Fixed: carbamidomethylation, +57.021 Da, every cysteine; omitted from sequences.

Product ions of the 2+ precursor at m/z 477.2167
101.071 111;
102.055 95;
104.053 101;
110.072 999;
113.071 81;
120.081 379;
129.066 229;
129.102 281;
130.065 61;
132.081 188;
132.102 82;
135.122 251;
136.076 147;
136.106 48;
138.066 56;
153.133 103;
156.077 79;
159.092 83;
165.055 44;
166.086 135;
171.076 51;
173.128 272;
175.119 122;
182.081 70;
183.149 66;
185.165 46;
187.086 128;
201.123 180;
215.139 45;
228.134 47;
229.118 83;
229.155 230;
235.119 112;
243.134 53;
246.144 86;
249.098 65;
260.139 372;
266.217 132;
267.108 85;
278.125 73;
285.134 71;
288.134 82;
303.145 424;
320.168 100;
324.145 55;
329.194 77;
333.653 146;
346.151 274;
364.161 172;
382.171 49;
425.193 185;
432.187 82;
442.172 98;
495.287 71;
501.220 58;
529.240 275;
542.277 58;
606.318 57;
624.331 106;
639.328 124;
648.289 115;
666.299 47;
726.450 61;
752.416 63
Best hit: TWHPEHF
ID confidence: 0.95
Mods: none
Calculated monoisotopic mass: 952.4192 Da
Precursor error: -0.3 ppm
Intensity explained: 46%
Neutral mass: 952.419 Da
Fragment annotation: 166.086 is y1 | 303.145 is y2 | 432.187 is y3 | 529.240 is y4 | 666.299 is y5 | 333.653 is y5++ | 288.134 is b2 | 425.193 is b3 | 285.134 is y2-H2O | 648.289 is y5-H2O | 260.139 is a2 | 346.151 is HPE-H2O internal | 364.161 is HPE internal | 501.220 is HPEH internal | 102.055 is E immonium | 110.072 is H immonium | 120.081 is F immonium | 159.092 is W immonium

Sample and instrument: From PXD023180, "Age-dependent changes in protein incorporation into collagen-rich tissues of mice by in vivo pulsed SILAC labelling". Source species: Mus musculus. Conditions of this sample: treatment: pulsed SILAC heavy lysine diet. The peptides result from digestion with trypsin. Fragmented using HCD.